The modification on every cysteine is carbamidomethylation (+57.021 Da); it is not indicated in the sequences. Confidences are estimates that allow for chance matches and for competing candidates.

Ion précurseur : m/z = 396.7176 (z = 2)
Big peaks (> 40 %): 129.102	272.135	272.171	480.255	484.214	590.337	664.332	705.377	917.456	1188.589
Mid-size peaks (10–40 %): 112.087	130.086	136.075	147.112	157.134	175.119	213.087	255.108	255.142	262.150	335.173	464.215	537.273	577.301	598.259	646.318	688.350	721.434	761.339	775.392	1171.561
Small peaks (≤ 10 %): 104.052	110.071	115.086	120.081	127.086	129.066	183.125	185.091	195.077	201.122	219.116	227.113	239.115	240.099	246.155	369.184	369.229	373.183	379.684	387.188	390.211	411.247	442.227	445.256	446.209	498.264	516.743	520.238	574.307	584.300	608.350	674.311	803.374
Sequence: KSLEGMK
Estimated probability: 0.99
Mods: none
Molecular formula: C33H61N9O11S
Precursor error: -0.6 ppm
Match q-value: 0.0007
Measured neutral mass: 791.421 Da
Order not shown by the fragments: G5-M6
Peaks accounted for:
mz,ion
664.332,y(6)
129.102,y(1)-H2O
335.173,y(3)
577.301,y(5)
147.112,y(1)
130.086,y(1)-NH3
464.215,y(4)
646.318,b(6)
446.209,y(4)-H2O
104.052,immonium M

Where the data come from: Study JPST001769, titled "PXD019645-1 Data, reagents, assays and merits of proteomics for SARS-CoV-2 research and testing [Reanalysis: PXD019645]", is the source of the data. Cleavage enzyme: trypsin. The data come from Orbitrap Fusion Lumos.